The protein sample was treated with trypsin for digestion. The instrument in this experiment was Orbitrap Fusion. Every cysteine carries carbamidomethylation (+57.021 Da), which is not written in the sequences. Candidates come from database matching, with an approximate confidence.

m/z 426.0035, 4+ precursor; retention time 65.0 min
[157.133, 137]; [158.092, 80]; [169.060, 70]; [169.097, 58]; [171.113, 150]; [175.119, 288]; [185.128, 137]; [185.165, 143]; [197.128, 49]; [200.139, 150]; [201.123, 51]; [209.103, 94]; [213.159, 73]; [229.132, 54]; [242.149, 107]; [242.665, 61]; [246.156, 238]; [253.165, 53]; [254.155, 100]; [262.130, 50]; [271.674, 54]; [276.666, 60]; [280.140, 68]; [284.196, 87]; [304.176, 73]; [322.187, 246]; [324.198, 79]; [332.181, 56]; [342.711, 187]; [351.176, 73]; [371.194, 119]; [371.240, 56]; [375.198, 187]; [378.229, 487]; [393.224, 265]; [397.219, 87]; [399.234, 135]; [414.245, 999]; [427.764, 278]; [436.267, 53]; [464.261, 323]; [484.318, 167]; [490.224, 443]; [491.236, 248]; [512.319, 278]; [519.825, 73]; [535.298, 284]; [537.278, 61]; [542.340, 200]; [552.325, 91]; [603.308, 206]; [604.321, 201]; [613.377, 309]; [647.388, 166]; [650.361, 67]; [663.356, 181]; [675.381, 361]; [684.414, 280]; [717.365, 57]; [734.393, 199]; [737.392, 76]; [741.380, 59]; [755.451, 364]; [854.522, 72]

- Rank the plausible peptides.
  AIHAAAQALVAAAKPAAR, probability 99%

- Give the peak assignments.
  157.133 a(2), 158.092 y(1)-NH3, 169.097 internal PA, 171.113 internal VA, 175.119 y(1), 185.128 b(2), 185.165 internal LV-CO, 200.139 internal AK, 209.103 internal HA, 213.159 internal LV, 229.132 y(2)-NH3, 242.149 internal VAA, 246.156 y(2), 271.674 y(5) 2+, 280.140 internal HAA, 284.196 internal ALV, 304.176 b(3)-H2O, 322.187 b(3), 332.181 b(7) 2+, 342.711 y(7) 2+, 351.176 internal HAAA, 378.229 y(8) 2+, 393.224 b(4), 397.219 y(4)-NH3, 414.245 y(4), 427.764 y(9) 2+, 436.267 a(5), 464.261 b(5), 519.825 y(11) 2+, 535.298 b(6), 542.340 y(5), 613.377 y(6), 663.356 b(7), 684.414 y(7), 717.365 b(8)-NH3, 734.393 b(8), 755.451 y(8), 854.522 y(9)
Probably co-isolated: LREIYLDEAR/3 at m/z 426.57, with 375.198 y(3), 399.234 b(3), 490.224 y(4), 512.319 b(4), 603.308 y(5), 675.381 b(5)